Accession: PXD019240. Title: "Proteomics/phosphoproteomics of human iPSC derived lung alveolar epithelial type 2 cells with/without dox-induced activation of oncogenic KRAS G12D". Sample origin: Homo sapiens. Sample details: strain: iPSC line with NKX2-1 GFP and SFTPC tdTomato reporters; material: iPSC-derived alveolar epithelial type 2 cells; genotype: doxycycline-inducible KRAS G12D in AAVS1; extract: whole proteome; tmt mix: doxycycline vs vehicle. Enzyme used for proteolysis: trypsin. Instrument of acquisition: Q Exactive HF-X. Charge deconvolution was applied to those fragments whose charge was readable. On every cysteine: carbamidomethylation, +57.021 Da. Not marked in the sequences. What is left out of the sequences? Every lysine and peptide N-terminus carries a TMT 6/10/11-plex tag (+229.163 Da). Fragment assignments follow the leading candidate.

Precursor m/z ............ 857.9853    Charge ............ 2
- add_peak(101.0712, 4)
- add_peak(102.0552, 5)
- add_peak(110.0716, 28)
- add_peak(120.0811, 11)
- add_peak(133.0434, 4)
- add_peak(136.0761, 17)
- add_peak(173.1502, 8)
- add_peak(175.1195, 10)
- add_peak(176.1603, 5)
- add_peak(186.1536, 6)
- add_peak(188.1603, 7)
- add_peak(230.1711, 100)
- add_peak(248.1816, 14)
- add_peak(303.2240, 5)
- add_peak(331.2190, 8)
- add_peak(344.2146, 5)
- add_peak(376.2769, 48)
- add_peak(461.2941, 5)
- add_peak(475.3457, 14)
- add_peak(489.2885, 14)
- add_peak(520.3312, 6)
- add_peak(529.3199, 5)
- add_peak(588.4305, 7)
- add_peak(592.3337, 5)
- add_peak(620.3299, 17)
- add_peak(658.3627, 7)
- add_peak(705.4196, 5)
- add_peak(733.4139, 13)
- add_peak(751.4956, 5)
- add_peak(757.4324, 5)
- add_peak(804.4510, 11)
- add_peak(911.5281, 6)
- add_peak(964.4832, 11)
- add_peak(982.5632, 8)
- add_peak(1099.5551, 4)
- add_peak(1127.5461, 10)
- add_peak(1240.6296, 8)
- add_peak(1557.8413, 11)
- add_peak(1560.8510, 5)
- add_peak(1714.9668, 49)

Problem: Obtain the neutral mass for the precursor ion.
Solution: Neutral mass = 2 × (m/z − 1.00728) = 1713.956 Da.

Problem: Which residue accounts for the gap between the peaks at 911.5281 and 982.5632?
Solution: Here the gap is 71.0351, a match for alanine (A) with its residue mass of 71.0371.

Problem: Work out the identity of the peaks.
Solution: 133.0434: C(cam) immonium; 136.0761: Y immonium; 230.1711: tag ion; 303.2240: a1; 331.2190: b1; 376.2769: y1; 461.2941: a3; 475.3457: y2; 489.2885: b3; 588.4305: y3; 592.3337: a4; 620.3299: b4; 705.4196: a5; 733.4139: b5; 751.4956: y4; 804.4510: b6; 911.5281: y5; 964.4832: b7; 982.5632: y6; 1099.5551: a8; 1127.5461: b8; 1240.6296: b9; 1714.9668: parent

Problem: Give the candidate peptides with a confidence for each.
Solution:
* TGTMLACYLVK (confidence 99%)

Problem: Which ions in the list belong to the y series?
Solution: y1, y2, y3, y4, y5 and y6.

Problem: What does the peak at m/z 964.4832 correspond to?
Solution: That's b7 at m/z 964.4832, in other words the first 7 residues (TGTMLAC), charge 1+.

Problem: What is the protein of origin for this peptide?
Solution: Dual specificity protein phosphatase 23 (DUSP23, Q9BVJ7), residues 102 to 112.

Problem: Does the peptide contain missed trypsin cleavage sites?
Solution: None were missed.